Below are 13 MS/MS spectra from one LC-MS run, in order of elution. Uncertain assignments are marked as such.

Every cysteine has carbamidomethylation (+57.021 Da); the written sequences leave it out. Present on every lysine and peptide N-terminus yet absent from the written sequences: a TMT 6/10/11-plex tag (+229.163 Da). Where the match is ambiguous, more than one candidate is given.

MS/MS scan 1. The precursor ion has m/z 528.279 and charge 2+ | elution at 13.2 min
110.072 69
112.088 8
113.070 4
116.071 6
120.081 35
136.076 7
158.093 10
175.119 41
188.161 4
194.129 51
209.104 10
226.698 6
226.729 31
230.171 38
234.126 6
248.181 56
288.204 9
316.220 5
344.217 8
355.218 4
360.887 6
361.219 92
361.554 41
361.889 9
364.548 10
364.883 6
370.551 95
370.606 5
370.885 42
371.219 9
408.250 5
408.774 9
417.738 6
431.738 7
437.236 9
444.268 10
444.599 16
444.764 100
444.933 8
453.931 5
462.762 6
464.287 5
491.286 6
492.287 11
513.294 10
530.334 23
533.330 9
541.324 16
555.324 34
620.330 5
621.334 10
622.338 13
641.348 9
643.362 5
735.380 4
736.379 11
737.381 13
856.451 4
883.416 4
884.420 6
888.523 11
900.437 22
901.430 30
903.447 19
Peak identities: none
Candidate: no confident match

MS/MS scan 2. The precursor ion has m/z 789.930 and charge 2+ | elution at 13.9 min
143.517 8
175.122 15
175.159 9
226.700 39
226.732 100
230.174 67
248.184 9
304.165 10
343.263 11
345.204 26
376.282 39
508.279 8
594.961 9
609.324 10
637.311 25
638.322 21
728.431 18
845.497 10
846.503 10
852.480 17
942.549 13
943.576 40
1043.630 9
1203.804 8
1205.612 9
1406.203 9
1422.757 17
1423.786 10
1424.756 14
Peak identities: none
Candidate: not identified

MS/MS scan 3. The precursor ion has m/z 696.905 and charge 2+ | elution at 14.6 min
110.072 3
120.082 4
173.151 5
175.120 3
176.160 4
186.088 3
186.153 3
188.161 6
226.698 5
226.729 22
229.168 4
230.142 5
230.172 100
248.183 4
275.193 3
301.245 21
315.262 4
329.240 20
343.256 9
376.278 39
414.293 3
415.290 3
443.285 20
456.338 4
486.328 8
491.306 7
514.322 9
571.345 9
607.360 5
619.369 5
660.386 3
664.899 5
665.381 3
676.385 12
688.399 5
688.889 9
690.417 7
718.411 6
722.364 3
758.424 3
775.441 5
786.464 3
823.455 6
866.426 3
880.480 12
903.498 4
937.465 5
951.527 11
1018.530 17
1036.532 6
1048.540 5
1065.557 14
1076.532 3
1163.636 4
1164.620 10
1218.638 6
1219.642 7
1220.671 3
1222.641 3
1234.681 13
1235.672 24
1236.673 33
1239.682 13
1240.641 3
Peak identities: none
Candidate: no peptide assigned

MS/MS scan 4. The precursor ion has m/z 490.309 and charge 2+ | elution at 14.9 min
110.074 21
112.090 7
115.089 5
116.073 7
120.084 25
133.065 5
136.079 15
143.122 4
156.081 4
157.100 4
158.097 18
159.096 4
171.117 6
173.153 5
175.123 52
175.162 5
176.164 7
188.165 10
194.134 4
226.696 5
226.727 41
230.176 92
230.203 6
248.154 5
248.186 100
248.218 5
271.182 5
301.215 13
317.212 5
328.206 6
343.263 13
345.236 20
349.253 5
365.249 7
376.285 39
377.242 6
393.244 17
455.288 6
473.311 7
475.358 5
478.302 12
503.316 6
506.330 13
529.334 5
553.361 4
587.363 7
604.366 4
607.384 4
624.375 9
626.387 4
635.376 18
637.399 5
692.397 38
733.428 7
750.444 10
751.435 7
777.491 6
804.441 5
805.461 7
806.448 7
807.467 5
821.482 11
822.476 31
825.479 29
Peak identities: none
Candidate: none found

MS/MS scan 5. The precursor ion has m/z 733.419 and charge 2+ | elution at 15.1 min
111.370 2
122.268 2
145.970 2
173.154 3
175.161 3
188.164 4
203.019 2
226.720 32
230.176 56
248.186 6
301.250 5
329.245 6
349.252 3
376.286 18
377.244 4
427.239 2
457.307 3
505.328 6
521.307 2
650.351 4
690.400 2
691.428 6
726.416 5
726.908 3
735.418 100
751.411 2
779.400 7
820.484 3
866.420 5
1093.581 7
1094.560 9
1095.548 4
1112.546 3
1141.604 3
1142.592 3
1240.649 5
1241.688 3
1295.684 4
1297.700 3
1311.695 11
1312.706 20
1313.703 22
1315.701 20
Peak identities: none
Candidate: no reliable match

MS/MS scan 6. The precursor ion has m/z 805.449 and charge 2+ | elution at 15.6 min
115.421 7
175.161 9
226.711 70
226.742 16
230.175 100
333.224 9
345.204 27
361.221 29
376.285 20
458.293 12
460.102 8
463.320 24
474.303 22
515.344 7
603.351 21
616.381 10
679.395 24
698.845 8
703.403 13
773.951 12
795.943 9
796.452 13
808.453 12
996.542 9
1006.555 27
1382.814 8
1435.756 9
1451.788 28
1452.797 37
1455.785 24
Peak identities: y1+ +K (376.285), y2+ +S (463.320), y4+ +ES (679.395), y5+ +E (808.453), b1+ +D (345.204), b2+ +L (458.293), b5+ +ASS (703.403), p-H2O++ (796.452), whole tag (230.175)
Candidate: DLASSVEESSK
Confidence: confident
Modifications: only the fixed ones

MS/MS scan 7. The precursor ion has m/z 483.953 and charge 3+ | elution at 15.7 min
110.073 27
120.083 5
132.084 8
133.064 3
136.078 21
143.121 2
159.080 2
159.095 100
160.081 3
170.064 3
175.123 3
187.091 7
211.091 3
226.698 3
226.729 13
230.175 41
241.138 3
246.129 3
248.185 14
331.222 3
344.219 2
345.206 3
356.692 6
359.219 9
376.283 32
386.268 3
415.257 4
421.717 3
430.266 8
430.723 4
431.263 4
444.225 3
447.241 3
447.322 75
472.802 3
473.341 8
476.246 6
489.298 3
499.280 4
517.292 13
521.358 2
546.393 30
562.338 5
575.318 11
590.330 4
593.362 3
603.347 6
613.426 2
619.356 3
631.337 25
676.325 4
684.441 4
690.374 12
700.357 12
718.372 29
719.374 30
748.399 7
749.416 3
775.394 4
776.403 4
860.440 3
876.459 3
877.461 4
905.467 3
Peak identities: y1+ +K (376.283), y2+ +A (447.322), y3+ +V (546.393), b1+ +E (359.219), b3+ +AS (517.292), b4+ +N (631.337), b5+ +S (718.372), b3-H2O+ (499.280), b5-H2O+ (700.357), a1+ (331.222), a3+ (489.298), a4+ (603.347), a5+ (690.374), Imm-W (159.095), whole tag (230.175)
Candidate: EASNSWVAK
Confidence: fairly confident
Modifications: only the fixed ones

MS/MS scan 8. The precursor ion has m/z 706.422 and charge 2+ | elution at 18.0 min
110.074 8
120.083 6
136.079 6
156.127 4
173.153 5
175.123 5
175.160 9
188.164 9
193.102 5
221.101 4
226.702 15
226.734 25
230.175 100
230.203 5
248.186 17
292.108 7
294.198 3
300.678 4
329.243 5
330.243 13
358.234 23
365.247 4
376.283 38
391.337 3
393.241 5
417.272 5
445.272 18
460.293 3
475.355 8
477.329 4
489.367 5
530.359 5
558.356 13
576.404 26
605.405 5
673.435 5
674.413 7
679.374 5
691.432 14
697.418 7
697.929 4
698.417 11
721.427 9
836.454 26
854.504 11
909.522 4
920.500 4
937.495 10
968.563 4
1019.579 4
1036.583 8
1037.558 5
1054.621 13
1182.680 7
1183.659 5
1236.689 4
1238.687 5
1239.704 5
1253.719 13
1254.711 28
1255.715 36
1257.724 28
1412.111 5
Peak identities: y1+ +K (376.283), y2+ +V (475.355), y3+ +T (576.404), y4+ +D (691.432), y5+ +Y (854.504), y7+ +SL (1054.621), b1+ +Q (358.234), b2+ +S (445.272), b3+ +L (558.356), b4+ +Y (721.427), b5+ +D (836.454), b6+ +T (937.495), b7+ +V (1036.583), y4-NH3+ (674.413), a1+ (330.243), a2+ (417.272), a3+ (530.359), p-H2O++ (697.418), Imm-Y (136.079), whole tag (230.175), p-H2O++ M+1 (697.929)
Candidate: QSLYDTVK
Confidence: confident
Modifications: only the fixed ones

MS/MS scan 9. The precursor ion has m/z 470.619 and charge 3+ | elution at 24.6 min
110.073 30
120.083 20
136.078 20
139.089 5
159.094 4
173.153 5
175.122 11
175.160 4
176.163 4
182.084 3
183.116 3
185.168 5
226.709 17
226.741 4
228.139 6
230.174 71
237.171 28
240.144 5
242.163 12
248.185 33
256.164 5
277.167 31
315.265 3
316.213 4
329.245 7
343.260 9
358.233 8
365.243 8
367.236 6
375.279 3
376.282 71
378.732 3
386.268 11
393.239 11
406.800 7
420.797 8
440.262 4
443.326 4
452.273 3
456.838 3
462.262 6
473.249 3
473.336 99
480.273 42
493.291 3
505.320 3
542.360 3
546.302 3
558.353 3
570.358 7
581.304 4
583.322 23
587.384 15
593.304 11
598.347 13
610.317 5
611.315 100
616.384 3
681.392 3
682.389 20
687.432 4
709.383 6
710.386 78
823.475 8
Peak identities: y1+ +K (376.282), y2+ +P (473.336), y2++ (237.171), y3+ +N (587.384), b1+ +Y (393.239), b2+ +S (480.273), b3+ +M (611.315), b4+ +V (710.386), b5+ +I (823.475), y3-NH3+ (570.358), b2-H2O+ (462.262), b3-H2O+ (593.304), a1+ (365.243), a2+ (452.273), a3+ (583.322), a4+ (682.389), internal-IN (228.139), Imm-Y (136.078), whole tag (230.174)
Candidate: YSMVINPK
Confidence: fairly confident
Modifications: only the fixed ones

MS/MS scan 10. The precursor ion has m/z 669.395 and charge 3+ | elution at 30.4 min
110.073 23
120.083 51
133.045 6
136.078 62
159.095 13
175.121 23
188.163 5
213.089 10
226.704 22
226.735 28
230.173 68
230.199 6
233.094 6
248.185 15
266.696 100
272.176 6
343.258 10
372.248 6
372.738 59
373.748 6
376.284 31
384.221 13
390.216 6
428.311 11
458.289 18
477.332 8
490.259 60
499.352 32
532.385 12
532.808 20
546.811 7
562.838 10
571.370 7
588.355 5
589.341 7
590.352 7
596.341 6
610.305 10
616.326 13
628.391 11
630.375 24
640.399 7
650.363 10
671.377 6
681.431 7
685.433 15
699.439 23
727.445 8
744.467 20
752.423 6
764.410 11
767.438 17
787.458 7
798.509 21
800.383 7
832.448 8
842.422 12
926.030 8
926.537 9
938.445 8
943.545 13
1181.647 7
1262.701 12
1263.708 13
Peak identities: y1+ +R (175.121), y2+ +K (532.385), y2++ (266.696), y4+ +PD (744.467), y4++ (372.738), y13++ (832.448), b1+ +I (343.258), b2+ +D (458.289), b3+ +I (571.370), b4+ +G (628.391), b5+ +A (699.439), b6+ +V (798.509), b10+ (1262.701), y3-NH3+ (630.375), y4-NH3+ (727.445), b5-H2O+ (681.431), b7-H2O+ (943.545), Imm-Y (136.078), whole tag (230.173), b10+ M+1 (1263.708)
Candidate: IDIGAVYSVDPDKR
Confidence: fairly confident
Modifications: only the fixed ones
Likely co-fragmented peptide: AAEDPEFETFYTK (3+), giving b2+ (372.248), y1+ (376.284), y2+ (477.332), b4+ (616.326), y3+ (640.399), y4+ (787.458), b6+ (842.422)

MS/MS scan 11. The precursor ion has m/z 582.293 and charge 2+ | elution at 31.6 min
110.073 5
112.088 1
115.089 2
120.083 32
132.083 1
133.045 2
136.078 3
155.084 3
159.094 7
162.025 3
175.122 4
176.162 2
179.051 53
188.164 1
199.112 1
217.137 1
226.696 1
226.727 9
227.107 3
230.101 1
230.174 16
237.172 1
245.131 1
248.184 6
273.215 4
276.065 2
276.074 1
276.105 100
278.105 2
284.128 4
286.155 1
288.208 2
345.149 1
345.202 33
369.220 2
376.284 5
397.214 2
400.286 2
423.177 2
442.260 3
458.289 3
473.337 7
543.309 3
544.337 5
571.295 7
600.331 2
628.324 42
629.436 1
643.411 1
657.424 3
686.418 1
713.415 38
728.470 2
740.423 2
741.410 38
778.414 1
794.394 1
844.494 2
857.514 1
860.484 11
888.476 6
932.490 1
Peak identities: none
Candidate: no reliable match

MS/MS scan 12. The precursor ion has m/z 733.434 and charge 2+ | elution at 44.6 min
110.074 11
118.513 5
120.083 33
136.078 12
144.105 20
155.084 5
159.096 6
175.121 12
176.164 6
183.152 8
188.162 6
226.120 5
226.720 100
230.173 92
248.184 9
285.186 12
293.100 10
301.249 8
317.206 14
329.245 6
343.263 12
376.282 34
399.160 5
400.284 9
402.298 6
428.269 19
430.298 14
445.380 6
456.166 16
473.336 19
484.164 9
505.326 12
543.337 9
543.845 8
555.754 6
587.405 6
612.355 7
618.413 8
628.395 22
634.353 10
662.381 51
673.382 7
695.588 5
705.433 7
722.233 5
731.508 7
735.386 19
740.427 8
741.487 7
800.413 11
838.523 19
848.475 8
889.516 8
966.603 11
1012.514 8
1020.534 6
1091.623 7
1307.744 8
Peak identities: none
Candidate: not identified

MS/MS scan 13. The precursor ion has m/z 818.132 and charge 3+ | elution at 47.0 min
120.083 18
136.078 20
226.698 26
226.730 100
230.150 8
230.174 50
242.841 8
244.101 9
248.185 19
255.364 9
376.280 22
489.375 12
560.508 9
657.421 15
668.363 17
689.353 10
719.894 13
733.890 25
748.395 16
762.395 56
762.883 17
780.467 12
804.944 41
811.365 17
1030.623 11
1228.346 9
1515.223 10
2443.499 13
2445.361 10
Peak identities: none
Candidate: no peptide assigned

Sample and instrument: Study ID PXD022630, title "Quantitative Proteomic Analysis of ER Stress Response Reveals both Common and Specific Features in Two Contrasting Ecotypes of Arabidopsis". Material from Arabidopsis thaliana was analysed. Sample details: material: whole seedlings. enzyme=trypsin. Mass spectrometer Q Exactive, fragmentation HCD.